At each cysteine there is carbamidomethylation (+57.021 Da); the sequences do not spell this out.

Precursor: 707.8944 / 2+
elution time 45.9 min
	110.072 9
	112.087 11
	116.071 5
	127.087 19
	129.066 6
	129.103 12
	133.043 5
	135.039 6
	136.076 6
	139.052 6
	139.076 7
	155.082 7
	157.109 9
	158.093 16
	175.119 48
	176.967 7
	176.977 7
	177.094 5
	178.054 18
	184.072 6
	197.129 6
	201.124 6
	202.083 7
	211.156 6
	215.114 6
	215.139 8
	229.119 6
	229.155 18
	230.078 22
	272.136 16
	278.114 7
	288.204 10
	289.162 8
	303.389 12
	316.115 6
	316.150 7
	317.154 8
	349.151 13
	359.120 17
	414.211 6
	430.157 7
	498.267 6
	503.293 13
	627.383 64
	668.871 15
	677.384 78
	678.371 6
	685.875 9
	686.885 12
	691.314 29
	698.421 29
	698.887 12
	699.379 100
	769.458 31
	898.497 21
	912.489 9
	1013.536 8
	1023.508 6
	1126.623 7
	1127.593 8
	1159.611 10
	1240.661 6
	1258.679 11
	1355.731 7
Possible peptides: no peptide assigned
Neutral mass: 1413.774 Da

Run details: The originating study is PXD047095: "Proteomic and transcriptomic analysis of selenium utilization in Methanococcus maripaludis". Species of origin: Methanococcus maripaludis. The protein sample was treated with trypsin for digestion. Peptides were fragmented with HCD and the spectra were recorded on Q Exactive.